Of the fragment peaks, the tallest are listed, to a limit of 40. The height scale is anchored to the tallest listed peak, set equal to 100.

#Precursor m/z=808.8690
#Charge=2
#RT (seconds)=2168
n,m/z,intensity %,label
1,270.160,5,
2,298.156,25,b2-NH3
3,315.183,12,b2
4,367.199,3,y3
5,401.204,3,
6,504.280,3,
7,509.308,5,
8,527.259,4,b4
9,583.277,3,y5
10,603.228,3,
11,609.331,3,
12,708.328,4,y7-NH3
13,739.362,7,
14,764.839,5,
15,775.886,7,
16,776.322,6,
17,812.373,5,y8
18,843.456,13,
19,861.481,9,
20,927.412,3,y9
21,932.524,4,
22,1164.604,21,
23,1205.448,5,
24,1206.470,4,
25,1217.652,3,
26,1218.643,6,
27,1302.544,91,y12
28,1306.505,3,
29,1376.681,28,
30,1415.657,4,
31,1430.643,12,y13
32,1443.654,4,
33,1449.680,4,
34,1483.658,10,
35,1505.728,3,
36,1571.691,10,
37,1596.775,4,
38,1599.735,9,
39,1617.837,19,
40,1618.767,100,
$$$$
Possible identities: {"WKPDYDSAASEYGK": "very strong"}
Share of listed intensity explained: 34% | Protein match: Gamma-soluble NSF attachment protein (NAPG, Q99747) | Protein positions: 27-40 | Species: Homo sapiens | Precursor neutral mass: 1615.723 Da | Stretches of unproven order: P3-D4, S7-A9, S10-E11, Y12-K14

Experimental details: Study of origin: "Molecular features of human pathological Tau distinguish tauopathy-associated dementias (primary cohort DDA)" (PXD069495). Biological source: Homo sapiens. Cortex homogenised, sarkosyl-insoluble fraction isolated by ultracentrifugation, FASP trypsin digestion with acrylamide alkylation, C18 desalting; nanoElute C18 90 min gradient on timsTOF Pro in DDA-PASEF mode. Conditions of this sample: material: cerebral cortex; clinical group: chronic traumatic encephalopathy; extract: sarkosyl-insoluble fraction. Digest: trypsin. These spectra were measured on timsTOF Pro.